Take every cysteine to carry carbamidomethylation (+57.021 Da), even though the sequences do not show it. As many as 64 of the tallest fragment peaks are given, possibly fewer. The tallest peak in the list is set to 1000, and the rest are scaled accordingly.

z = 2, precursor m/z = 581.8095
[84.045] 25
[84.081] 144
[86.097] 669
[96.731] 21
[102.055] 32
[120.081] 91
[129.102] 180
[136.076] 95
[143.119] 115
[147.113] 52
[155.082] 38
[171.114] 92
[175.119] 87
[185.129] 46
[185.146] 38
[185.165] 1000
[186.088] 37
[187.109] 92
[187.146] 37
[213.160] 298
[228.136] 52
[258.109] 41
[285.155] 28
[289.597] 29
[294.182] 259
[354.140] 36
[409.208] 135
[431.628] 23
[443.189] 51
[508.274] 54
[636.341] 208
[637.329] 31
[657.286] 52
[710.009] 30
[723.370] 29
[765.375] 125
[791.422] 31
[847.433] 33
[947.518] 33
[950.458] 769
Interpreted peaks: a2 (185.165), y10 (950.458), immonium L/I (86.097), b2 (213.160), y2 (294.182), y6 (636.341), y1-H2O (129.102), immonium K-NH3 (84.081), y3 (409.208), y7 (765.375), LG-CO internal (143.119), LG internal (171.114), immonium F (120.081), y4 (508.274), y1 (147.113), LGG internal (228.136), GAE internal (258.109), GGA internal (186.088), immonium E (102.055), b8-H2O (637.329), immonium E-H2O (84.045)
Sequence: VLGGAEGAVDFK, probability 99%
Modified residues: none
Error: +1.3 ppm
Share of listed intensity explained: 84%
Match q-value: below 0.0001
Order not fixed by the main ion series: V1-L2, G3-A5, G7-A8

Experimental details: Taxon: Verticillium dahliae JR2. Conditions of this sample: strain: JR2; material: mycelium; medium: potato dextrose medium; time: 72 h growth; extract: GFP-Trap affinity pull-down. The protease used was trypsin. Instrument = Q Exactive HF. The peak lists were processed by MaxQuant, which moves fragments of known charge to their 1+ m/z.